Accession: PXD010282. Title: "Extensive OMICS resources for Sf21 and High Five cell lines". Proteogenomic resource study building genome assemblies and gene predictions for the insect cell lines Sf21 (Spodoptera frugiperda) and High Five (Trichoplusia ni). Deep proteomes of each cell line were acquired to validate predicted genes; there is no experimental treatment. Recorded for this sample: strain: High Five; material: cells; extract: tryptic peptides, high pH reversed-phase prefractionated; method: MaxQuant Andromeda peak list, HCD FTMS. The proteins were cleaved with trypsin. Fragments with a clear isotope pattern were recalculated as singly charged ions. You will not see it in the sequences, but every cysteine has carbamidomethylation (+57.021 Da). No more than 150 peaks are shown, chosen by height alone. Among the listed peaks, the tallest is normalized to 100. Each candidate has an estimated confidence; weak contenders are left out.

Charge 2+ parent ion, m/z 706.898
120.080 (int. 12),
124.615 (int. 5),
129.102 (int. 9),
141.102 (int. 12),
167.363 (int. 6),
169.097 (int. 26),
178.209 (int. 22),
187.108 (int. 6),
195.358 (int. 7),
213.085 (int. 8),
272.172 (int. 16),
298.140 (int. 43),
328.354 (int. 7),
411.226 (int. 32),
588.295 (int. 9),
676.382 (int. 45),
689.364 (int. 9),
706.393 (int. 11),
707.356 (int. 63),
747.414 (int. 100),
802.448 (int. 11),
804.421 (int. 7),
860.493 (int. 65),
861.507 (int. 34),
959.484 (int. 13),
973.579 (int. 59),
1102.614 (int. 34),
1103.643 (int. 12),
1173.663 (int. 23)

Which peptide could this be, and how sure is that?
AAPAELLAYQLPR, 0.99

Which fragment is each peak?
141.102 int(AP-CO)
169.097 int(AP)
272.172 y2
298.140 int(PAE)
411.226 int(PAEL)
676.382 y5
747.414 y6
860.493 y7
973.579 y8
1102.614 y9
1173.663 y10

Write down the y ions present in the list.
y2, y5, y6, y7, y8, y9 and y10.

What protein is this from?
ubiquitinyl hydrolase 1 (LOC113503194, A0A7E5WL47, Trichoplusia ni), residues 1036 to 1048.